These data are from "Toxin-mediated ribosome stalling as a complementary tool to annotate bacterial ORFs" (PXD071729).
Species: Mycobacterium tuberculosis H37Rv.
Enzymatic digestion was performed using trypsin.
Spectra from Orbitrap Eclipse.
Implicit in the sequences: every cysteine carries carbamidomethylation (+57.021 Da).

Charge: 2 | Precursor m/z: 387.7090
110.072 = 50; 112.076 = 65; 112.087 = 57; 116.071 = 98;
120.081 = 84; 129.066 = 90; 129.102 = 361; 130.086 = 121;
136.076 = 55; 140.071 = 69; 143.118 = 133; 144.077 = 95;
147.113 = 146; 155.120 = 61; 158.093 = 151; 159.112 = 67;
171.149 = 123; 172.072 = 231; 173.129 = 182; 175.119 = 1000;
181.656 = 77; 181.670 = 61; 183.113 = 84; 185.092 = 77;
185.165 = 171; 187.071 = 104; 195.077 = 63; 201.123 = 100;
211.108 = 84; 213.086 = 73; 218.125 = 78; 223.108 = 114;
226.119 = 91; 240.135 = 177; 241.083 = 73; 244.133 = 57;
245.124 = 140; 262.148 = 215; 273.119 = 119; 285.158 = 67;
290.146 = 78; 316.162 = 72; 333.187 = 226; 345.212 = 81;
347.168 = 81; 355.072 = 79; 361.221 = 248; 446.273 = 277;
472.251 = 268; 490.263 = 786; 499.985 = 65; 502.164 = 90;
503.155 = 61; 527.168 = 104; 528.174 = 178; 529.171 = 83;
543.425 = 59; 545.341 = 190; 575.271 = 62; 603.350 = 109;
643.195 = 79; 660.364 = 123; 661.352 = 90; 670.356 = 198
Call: NGIEVSR
Match confidence: high
Close rivals: -
Calculated monoisotopic mass: 773.4032 Da | Mass error: +0.4 ppm | Explained intensity: 39% | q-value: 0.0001 | Source protein: Conserved protein (Rv1513, P71792) | Position in protein: 14-20 | Measured neutral mass: 773.403 Da
Fragment ions:
112.087	Imm-R-NH3
144.077	a2
158.093	y1-NH3
172.072	b2
175.119	y1
245.124	y2-NH3
262.148	y2
285.158	b3
361.221	y3
472.251	y4-H2O
490.263	y4
603.350	y5
660.364	y6